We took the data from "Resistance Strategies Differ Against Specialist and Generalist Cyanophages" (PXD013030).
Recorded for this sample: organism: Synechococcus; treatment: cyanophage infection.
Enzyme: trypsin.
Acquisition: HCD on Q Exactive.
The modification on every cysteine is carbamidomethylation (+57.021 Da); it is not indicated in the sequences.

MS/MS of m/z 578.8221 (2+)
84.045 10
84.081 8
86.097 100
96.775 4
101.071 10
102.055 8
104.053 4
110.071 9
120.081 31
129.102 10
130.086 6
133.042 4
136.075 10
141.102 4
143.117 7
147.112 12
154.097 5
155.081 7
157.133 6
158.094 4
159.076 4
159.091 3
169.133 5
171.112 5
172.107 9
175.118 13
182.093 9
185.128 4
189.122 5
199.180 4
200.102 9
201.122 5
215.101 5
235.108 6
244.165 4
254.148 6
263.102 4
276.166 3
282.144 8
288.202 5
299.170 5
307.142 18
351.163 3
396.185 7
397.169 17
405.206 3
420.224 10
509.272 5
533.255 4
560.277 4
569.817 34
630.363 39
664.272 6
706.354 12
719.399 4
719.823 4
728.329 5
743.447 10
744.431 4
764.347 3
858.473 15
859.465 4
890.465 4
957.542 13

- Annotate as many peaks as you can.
  84.045 [immonium Q-NH3], 84.081 [immonium K-NH3], 86.097 [immonium L/I], 101.071 [a1+], 129.102 [y1-H2O+], 130.086 [y1-NH3+], 133.042 [immonium C(cam)], 143.117 [int. AV-CO], 147.112 [y1+], 171.112 [int. AV], 172.107 [a2+], 182.093 [b2-H2O+], 200.102 [b2+], 215.101 [int. VD], 282.144 [b3-NH3+], 299.170 [b3+], 307.142 [y2+], 396.185 [b4-H2O+], 397.169 [b4-NH3+], 420.224 [y3+], 509.272 [b5-H2O+], 569.817 [parent-H2O++], 630.363 [y5+], 719.399 [b7-H2O+], 743.447 [y6+], 858.473 [y7+], 957.542 [y8+]

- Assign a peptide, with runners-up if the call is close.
  QAVDLPLLCK - 0.99

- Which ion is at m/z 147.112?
  At m/z 147.112 the ion is y1+, which denotes the last residue (K), charge 1+.